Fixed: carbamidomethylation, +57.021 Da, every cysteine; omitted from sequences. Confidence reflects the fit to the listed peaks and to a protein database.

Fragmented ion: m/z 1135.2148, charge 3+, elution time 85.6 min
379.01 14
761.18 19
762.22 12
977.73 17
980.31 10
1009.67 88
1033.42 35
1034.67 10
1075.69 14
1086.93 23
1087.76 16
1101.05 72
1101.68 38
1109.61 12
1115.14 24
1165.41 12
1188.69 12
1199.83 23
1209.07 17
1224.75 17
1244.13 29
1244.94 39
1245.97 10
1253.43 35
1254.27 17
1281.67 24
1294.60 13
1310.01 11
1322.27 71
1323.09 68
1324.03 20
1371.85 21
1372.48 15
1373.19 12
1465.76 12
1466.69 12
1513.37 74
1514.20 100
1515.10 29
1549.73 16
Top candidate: CFAPWVGVAEDPVTGSTHTLLGPYWSEELGK 0.60 or other 0.40
Fragment ions:
379.01 14 b3
761.18 19 b6
762.22 12 b6 isotope
977.73 17 unassigned
980.31 10 unassigned
1009.67 88 unassigned
1033.42 35 unassigned
1034.67 10 unassigned
1075.69 14 unassigned
1086.93 23 y20++
1087.76 16 unassigned
1101.05 72 unassigned
1101.68 38 unassigned
1109.61 12 unassigned
1115.14 24 unassigned
1165.41 12 y10
1188.69 12 unassigned
1199.83 23 y22-H2O++
1209.07 17 y22++
1224.75 17 unassigned
1244.13 29 y23++
1244.94 39 unassigned
1245.97 10 unassigned
1253.43 35 unassigned
1254.27 17 unassigned
1281.67 24 unassigned
1294.60 13 unassigned
1310.01 11 unassigned
1322.27 71 y25++
1323.09 68 unassigned
1324.03 20 unassigned
1371.85 21 y26++ or b25++
1372.48 15 unassigned
1373.19 12 unassigned
1465.76 12 unassigned
1466.69 12 unassigned
1513.37 74 y28++
1514.20 100 unassigned
1515.10 29 unassigned
1549.73 16 unassigned

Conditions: Experimental condition: material: liver. Digestion: trypsin. Acquired with CID fragmentation. Low-resolution MS/MS; allow 0.5 m/z on fragment masses.